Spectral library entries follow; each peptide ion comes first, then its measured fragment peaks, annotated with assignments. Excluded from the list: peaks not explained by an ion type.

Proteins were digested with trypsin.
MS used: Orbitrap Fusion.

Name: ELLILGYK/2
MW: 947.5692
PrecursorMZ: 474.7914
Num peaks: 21
102.0545 6 a1
129.1015 23 y1-18
130.0858 8 y1-17
136.0748 15 immonium Y
147.1120 24 y1
199.1794 18 int LL-28
215.1380 44 a2
225.1221 9 b2-18
227.1744 9 int LL
243.1333 14 b2
284.1946 3 int ILG
310.1754 12 y2
334.1778 3 int LGY
338.2065 22 b3-18
353.7276 4 y6^2
356.2156 3 b3
367.1967 56 y3
451.2892 10 b4-18
480.2806 100 y4
593.3647 54 y5
706.4471 42 y6
ID confidence: 0.99

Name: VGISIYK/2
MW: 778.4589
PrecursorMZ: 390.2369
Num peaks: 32
86.0964 49 immonium L/I
129.1023 27 a2
130.0863 8 y1-17
136.0757 13 immonium Y
143.1179 6 int GI-28
147.1128 21 y1
157.0972 24 b2
171.1129 5 int GI
173.1285 9 int IS-28
201.1236 11 int IS
240.1346 11 int GIS-18
249.1602 3 int IY-28
258.1453 21 int GIS
270.1821 2 b3
277.1550 2 int IY
292.1660 12 y2-18
293.1496 1 y2-17
296.1973 8 int ISI-18
310.1766 83 y2
312.1919 2 y5^2
314.2082 3 int ISI
339.2035 3 b4-18
357.2148 2 b4
364.1876 3 int SIY
371.2299 8 int GISI
423.2613 14 y3
492.2823 2 y4-18
510.2932 51 y4
605.3657 1 y5-18
623.3769 23 y5
662.3874 2 y6-18
680.3984 100 y6
ID confidence: 0.99

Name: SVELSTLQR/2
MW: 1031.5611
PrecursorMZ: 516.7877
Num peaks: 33
102.0548 9 immonium E
159.1127 100 a2
169.0965 2 b2-18
173.1280 4 int LS-28
175.1187 11 y1
183.1126 16 int LS-18
187.1075 53 b2
187.1448 2 int TL-28
197.1283 5 int TL-18
201.1231 4 int LS
215.1388 7 int TL
225.1230 3 int EL-18
229.1182 3 int VE
243.1341 3 int EL
286.1494 3 y2-17
288.1556 2 a3
298.1401 2 b3-18
302.6742 2 y5^2
303.1769 9 y2
316.1502 29 b3
399.2340 1 y3-17
416.2621 11 y3
429.2349 3 b4
500.2800 2 y4-17
507.7816 2 parent-18^2
508.2774 2 parent-17^2
586.3279 2 y5-18
587.3198 2 y5-17
604.3408 62 y5
699.4139 1 y6-18
717.4244 44 y6
828.4531 9 y7-18
846.4660 85 y7
ID confidence: 0.99